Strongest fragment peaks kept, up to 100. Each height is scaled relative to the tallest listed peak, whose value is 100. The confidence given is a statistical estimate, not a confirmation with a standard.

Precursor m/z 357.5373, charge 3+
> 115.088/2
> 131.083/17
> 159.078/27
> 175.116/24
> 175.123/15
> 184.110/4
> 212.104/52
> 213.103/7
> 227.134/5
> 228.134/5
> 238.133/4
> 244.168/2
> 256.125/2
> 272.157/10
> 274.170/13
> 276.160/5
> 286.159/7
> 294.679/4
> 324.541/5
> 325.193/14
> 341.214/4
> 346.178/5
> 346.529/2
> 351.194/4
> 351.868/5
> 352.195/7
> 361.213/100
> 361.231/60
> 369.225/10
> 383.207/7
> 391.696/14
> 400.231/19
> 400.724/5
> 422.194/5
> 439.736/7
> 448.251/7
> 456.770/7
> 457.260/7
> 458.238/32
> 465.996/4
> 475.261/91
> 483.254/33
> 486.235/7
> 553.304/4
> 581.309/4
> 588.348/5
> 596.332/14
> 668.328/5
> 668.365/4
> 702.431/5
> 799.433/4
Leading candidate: SALPNLNSVR, probability 0.99
PTMs: none; Calculated monoisotopic mass: 1069.5880 Da; Explained intensity: 71%; Measured neutral mass: 1069.590 Da; Stretches of unproven order: S1-A2, S8-V9
Identified fragments: 361.213 = y3; 475.261 = y4; 212.104 = int(PN); 483.254 = b5; 458.238 = y4-NH3; 159.078 = b2; 175.116 = y1; 400.231 = y7(2+); 131.083 = a2; 596.332 = b6; 272.157 = b3; 369.225 = b4; 213.103 = int(PN) iso1; 286.159 = y5-NH3(2+); 448.251 = y8-NH3(2+); 456.770 = y8(2+); 457.260 = y4-H2O; 228.134 = int(NL); 351.868 = prec-NH3(3+); 588.348 = y5; 184.110 = int(PN-CO); 238.133 = y4(2+); 294.679 = y5(2+); 341.214 = a4; 351.194 = b4-H2O; 799.433 = y7; 244.168 = a3

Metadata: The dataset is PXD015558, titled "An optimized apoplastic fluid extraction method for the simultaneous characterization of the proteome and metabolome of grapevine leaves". Biological source: Vitis vinifera. Experimental condition: material: leaf apoplastic fluid; extract: apoplastic proteins, methanol/ammonium acetate precipitated, in-gel trypsin digest. Protease for the digest: trypsin. Which instrument? TripleTOF 6600.